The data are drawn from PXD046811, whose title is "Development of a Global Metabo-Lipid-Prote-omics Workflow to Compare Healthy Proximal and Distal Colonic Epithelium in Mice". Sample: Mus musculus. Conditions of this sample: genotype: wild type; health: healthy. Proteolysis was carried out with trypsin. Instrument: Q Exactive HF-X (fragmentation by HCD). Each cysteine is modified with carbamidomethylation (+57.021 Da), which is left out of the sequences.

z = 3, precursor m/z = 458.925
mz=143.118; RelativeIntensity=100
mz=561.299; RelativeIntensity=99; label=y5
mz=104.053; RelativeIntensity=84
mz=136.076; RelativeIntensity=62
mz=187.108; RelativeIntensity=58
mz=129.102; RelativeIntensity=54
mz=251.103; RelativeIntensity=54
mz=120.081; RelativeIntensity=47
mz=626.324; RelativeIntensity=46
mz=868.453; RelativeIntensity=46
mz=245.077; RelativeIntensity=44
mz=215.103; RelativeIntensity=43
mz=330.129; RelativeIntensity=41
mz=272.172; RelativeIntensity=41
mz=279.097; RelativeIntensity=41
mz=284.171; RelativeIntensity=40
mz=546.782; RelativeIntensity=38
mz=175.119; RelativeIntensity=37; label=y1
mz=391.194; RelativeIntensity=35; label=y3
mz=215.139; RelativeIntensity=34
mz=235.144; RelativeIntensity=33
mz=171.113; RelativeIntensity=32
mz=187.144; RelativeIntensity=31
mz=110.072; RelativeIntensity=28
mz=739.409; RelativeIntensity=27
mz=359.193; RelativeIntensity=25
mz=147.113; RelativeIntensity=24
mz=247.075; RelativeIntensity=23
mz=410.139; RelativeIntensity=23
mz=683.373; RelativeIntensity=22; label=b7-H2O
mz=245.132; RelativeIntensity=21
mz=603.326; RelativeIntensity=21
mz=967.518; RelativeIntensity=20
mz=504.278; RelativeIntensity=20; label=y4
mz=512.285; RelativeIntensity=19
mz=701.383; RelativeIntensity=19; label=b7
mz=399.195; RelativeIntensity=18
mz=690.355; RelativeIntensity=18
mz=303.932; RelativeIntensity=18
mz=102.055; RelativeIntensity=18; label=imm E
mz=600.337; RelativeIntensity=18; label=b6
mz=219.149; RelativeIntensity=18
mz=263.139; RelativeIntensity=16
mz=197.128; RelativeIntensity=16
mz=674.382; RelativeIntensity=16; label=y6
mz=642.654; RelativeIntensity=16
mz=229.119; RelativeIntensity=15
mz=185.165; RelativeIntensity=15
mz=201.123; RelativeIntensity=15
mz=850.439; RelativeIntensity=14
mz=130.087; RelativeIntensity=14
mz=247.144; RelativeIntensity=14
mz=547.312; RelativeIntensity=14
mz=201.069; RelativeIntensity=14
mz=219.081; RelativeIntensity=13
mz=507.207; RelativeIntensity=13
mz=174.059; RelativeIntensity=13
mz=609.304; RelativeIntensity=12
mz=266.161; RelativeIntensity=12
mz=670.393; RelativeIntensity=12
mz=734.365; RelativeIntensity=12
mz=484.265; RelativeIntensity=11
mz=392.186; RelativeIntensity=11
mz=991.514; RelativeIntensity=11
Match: KSELAATLGLSER, 0.90
Modified residues: none; Molecular formula: C58H103N17O21; Theoretical neutral mass: 1373.7514 Da; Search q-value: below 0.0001; Organism: Mus musculus; Precursor neutral mass: 1373.753 Da; Order taken from the database: K1-A6, S11-E12
Probably mixed in: MDYVEINIDHK, charge 3, m/z 459.56; its peaks: 147.113 = y1; 247.075 = b2; 284.171 = y2; 410.139 = b3; 512.285 = y4; 626.324 = y5; 739.409 = y6; 868.453 = y7; 967.518 = y8